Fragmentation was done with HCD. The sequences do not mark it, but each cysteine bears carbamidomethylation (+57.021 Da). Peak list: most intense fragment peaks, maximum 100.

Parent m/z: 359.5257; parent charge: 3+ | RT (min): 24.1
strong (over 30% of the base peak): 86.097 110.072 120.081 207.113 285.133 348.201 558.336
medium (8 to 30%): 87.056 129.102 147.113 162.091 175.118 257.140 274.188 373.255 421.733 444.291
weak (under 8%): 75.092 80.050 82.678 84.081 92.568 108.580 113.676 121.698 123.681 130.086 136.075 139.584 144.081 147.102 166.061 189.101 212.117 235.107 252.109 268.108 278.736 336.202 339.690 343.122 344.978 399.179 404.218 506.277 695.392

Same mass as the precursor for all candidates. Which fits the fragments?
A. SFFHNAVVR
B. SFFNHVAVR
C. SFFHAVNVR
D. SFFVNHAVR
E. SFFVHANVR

A = SFFHNAVVR. b and y ions with a match: 9 for A, 7 for B, 7 for C, 6 for D and 6 for E.

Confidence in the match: 99%
Fragment annotation:
207.113: a2+
558.336: y5+
120.081: F immonium
348.201: y6++
110.072: H immonium
285.133: int FH
175.118: y1+
421.733: y7++
444.291: y4+
87.056: N immonium
257.140: int FH-CO
274.188: y2+
373.255: y3+
252.109: int HN
695.392: y6+
339.690: y6-NH3++
399.179: int FHN
235.107: b2+